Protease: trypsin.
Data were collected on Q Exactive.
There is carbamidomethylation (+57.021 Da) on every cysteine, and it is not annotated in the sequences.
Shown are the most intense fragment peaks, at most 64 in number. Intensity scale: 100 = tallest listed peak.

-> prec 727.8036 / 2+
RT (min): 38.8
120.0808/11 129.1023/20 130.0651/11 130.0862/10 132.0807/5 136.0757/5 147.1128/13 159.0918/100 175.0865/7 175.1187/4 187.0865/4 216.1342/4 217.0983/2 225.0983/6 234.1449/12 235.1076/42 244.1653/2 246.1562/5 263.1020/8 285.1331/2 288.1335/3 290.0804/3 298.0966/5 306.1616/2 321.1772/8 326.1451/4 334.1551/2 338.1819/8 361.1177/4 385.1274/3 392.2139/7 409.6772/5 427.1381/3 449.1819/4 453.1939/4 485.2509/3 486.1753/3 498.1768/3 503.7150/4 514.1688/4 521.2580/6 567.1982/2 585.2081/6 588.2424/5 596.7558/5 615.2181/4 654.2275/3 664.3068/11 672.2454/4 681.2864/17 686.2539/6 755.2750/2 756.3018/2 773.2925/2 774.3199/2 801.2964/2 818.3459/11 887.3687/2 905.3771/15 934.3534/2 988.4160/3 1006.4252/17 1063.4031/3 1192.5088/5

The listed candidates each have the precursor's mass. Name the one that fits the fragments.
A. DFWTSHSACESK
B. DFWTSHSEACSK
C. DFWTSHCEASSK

C = DFWTSHCEASSK. Matching b and y ions: 14 for A, 14 for B and 19 for C.

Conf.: confident
Matched peaks:
F immonium	120.08
y1-18	129.10
y1-17	130.09
y1	147.11
W immonium	159.09
y2-18	216.13
int. SH	225.10
y2	234.14
a2	235.11
b2	263.10
int. WT	288.13
int. CE	290.08
int. HC	298.10
int. FW-28	306.16
y3	321.18
int. TSH	326.15
int. FW	334.16
int. CEA	361.12
int. SHC	385.13
y4	392.21
y7^2+	409.68
int. HCE	427.14
b3	449.18
y8^2+	453.19
int. TSHC	486.18
int. HCEA	498.18
y9^2+	503.72
int. SHCE	514.17
y5	521.26
y10-17^2+	588.24
y10^2+	596.76
y6	681.29
b6	774.32
y7	818.35
y8-18	887.37
y8	905.38
b7	934.35
y9-18	988.42
y9	1006.43
b8	1063.40
y10	1192.51